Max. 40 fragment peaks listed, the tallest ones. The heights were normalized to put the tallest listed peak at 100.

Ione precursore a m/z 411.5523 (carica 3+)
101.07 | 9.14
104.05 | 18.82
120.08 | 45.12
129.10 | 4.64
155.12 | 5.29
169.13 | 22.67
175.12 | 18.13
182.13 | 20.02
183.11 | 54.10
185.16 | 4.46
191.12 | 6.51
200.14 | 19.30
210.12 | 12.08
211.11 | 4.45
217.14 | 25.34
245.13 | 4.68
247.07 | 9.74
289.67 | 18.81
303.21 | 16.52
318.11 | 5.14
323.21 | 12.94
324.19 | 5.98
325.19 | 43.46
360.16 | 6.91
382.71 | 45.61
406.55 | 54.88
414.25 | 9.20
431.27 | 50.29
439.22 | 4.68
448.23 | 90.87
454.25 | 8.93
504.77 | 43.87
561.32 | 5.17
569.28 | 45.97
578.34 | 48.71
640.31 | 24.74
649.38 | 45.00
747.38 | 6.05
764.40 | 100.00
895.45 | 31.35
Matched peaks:
175.12: y1 +R
303.21: y2 +K
431.27: y3 +Q
578.34: y4 +F
289.67: y4²⁺
649.38: y5 +A
325.19: y5²⁺
764.40: y6 +D
382.71: y6²⁺
895.45: y7 +M
448.23: y7²⁺
504.77: y8²⁺ +L
561.32: y9²⁺ +L
414.25: y3-NH3
747.38: y6-NH3
439.22: y7-H2O²⁺
217.14: int(LM-CO)
245.13: int(LM)
247.07: int(MD)
318.11: int(MDA)
360.16: int(LMD)
101.07: Imm-Q
104.05: Imm-M
120.08: Imm-F
Best candidate: [-17.0265]-QLLMDAFQKR, firm, 99%
Modified residues: cyclisation to pyroglutamate on the N-terminus
Theoretical neutral mass: 1231.6383 Da
Matched intensity: 70%

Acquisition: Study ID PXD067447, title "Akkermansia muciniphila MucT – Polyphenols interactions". The origin of the sample is Akkermansia muciniphila ATCC BAA-835. Sample conditions: strain: MucT (ATCC BAA-835); material: cells; medium: basal medium; treatment: vehicle control; time: 21 h. Enzyme: trypsin. Spectra were acquired by HCD fragmentation; the instrument was Orbitrap Exploris 480.